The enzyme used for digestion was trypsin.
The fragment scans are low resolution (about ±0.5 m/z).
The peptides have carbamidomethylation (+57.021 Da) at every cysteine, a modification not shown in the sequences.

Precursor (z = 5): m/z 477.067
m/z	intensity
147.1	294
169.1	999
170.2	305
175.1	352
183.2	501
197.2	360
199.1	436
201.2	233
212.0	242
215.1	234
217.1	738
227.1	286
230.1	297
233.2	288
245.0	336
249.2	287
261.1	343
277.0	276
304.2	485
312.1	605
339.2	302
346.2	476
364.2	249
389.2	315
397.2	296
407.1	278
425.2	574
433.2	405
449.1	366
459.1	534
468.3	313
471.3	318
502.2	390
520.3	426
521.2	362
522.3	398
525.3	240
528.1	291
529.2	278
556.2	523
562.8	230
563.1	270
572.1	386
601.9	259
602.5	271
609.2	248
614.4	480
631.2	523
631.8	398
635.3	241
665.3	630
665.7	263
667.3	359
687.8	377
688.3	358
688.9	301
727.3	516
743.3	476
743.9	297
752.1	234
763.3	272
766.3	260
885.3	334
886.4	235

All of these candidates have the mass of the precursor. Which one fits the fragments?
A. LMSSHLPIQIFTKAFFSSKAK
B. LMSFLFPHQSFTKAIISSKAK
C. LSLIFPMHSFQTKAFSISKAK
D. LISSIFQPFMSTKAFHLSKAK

A - LMSSHLPIQIFTKAFFSSKAK. Matched ions (b and y): 17 for A, 11 for B, 10 for C and 9 for D.

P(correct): 99%
Fragment ions:
ion	m/z
a2	217.1
y12³⁺	459.1
y11²⁺	631.2
b5	556.2
a3	304.2
y3	346.2
y5	520.3
y4	433.2
y12²⁺	687.8
y6	667.3
b2	245.0
y8	885.3
y1	147.1
b2-H2O	227.1
b7	766.3
y8+i	886.4
y13²⁺	752.1
y2-NH3	201.2